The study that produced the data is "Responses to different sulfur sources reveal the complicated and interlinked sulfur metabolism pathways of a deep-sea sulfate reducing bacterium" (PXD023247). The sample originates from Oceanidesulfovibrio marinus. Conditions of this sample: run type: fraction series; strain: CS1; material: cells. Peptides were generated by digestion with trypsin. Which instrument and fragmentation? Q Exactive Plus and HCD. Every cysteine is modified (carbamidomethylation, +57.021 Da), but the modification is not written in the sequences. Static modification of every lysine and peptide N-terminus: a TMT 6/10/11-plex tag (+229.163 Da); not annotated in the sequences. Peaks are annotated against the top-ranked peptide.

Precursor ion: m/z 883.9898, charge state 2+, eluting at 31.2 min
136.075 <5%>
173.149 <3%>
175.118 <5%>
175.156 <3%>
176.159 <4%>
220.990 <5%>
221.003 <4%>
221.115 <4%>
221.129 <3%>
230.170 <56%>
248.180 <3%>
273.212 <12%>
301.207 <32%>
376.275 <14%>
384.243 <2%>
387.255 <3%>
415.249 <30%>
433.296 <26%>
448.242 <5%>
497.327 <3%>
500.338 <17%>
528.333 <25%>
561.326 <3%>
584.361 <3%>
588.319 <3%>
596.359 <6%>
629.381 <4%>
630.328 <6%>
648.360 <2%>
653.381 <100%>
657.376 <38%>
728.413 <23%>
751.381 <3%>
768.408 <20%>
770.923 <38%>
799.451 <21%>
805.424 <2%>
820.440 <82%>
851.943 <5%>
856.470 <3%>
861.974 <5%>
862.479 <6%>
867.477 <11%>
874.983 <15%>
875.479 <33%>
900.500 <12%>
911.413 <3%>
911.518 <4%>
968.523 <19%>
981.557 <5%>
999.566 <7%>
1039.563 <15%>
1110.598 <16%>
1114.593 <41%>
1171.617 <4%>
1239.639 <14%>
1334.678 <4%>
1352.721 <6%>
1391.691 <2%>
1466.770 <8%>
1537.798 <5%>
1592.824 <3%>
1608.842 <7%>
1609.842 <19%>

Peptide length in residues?
Residue count: 13.

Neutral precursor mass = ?
1765.965 Da, the result of (m/z minus 1.00728) times 2.

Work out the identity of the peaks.
- y(4), 653.381
- cleaved tag, 230.170
- b(9), 1114.593
- b(4), 657.376
- parent-NH3++, 875.479
- b(1), 301.207
- b(2), 415.249
- y(2), 433.296
- b(3), 528.333
- b(5), 728.413
- b(6), 799.451
- y(5), 768.408
- y(7), 968.523
- a(3), 500.338
- y(9), 1110.598
- parent-H2O++, 874.983
- y(8), 1039.563
- y(1), 376.275
- y(10), 1239.639
- a(1), 273.212
- b(7), 900.500
- y(6), 867.477
- y(12), 1466.770
- b(8), 999.566
- y(3), 596.359
- y(11), 1352.721
- immonium Y, 136.075
- b(8)-H2O, 981.557
- a(4), 629.381
- b(11), 1334.678
- b(10), 1171.617
- y(5)-NH3, 751.381
- a(2), 387.255
- b(12), 1391.691

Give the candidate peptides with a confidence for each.
  ANIEAATVN(deam)GYGK (prob. 99%)